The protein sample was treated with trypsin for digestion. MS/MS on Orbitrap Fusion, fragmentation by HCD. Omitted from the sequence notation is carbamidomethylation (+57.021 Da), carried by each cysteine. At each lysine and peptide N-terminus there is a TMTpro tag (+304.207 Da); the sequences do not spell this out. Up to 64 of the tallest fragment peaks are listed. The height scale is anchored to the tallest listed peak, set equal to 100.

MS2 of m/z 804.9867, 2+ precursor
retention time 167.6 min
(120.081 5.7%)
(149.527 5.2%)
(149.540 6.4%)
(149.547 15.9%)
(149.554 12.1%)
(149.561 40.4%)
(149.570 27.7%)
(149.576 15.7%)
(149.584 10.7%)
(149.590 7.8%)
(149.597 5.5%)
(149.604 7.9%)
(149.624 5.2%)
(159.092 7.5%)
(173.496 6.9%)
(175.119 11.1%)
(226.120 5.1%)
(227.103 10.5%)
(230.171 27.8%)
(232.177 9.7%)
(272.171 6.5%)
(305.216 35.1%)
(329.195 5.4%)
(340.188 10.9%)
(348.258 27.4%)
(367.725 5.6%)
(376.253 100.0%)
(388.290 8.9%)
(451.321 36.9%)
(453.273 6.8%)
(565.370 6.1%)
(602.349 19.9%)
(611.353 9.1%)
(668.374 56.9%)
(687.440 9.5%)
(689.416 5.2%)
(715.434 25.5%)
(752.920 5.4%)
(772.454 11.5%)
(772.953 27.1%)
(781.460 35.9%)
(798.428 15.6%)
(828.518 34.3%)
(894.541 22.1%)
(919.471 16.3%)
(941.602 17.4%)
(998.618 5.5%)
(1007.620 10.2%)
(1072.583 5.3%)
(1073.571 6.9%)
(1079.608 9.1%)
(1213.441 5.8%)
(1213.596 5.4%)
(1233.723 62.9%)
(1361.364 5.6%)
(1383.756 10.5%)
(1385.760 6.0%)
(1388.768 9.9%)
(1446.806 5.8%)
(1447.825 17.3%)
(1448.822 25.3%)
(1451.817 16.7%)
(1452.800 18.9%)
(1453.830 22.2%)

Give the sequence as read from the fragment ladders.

From precursor m/z 804.9867 and charge 2+, the neutral mass comes to 1607.959 Da.

With water plus a proton (19.018) as the starting point, the y ladder from the C-terminus reads:
y1 451.321: +432.303 = K(+304.21)
y2 611.353: +160.032 = C(+57.02)
y3 668.374: +57.021 = G
y4 781.460: +113.086 = L/I
y5 894.541: +113.081 = L/I
y6 1007.620: +113.079 = L/I
y8 1233.723: +226.103 = a gap, perhaps E + P
From the last y ion to the whole peptide (MH+): 375.24 = A with the terminal +304.21

Series: b; read from: N-terminus; start: a proton (1.007):
b1 376.253: +375.246 = A with the terminal +304.21
b3 602.349: +226.096 = a gap, perhaps E + P
b4 715.434: +113.085 = L/I
b5 828.518: +113.084 = L/I
b6 941.602: +113.084 = L/I
b7 998.618: +57.016 = G
MH+ less water exceeds the last b ion by 592.34, corresponding to a gap, perhaps C(+57.02) + K(+304.21)

These steps get as far as A[226.096]LLLGCK, leaving the gaps open. I and L are not distinguished.

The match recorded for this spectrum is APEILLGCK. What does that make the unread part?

226.096 Da is PE, whose residues add up to 226.095.
Total: 1607.957 Da calculated, 1607.959 Da from the precursor.

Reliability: 99%
Identified fragments: 376.253 -> b1, 1233.723 -> y8, 668.374 -> y3, 451.321 -> y1, 781.460 -> y4, 305.216 -> intact tag, 828.518 -> b5, 348.258 -> a1, 715.434 -> b4, 894.541 -> y5, 602.349 -> b3, 941.602 -> b6, 340.188 -> int PEI, 227.103 -> int PE, 1007.620 -> y6, 687.440 -> a4, 611.353 -> y2, 453.273 -> int PEIL, 998.618 -> b7